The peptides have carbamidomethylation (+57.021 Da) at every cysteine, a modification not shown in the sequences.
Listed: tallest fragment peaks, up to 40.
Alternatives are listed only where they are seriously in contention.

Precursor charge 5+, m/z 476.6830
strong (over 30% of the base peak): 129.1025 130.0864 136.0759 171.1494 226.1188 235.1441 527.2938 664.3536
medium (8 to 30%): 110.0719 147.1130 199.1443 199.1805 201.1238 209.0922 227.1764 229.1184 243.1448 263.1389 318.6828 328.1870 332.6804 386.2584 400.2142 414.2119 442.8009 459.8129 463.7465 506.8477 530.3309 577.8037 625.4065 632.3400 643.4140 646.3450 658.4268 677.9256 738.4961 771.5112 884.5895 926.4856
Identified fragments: y1 +K 147.1130, y5 658.4268, y6 +I 771.5112, y6^2 386.2584, y7 +L 884.5895, y7^2 442.8009, y8^2 +K 506.8477, y11^2 +EVN 677.9256, b5 527.2938, b6 +H 664.3536, b6^2 332.6804, b7^2 +Y 414.2119, b8 +V 926.4856, b8^2 463.7465, b10^2 +VE 577.8037, y1-H2O 129.1025, y1-NH3 130.0864, b6-H2O 646.3450, int(VV-CO) 171.1494, int(VV) 199.1443, int(LI-CO) 199.1805, int(ID-CO) 201.1238, int(LI) 227.1764, int(ID) 229.1184, int(YV-CO) 235.1441, int(NK) 243.1448, int(YV) 263.1389, int(VVE) 328.1870, imm H 110.0719, imm Y 136.0759
Putative peptide: AARIDHYVVEVNKLIIRLEK
Probability correct: 0.99
Chemical formula: C108H183N31O29 | Precursor error: -0.5 ppm | Intensity explained: 83% | From protein: Rabenosyn-5 (RBSN, Q9H1K0) | Position in protein: 111-130 | Precursor neutral mass: 2378.379 Da | Stretches of unproven order: A1-D5, V11-N12, I16-E19

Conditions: The sample comes from Homo sapiens. Protein cleavage by trypsin. Fragment ions were generated by HCD.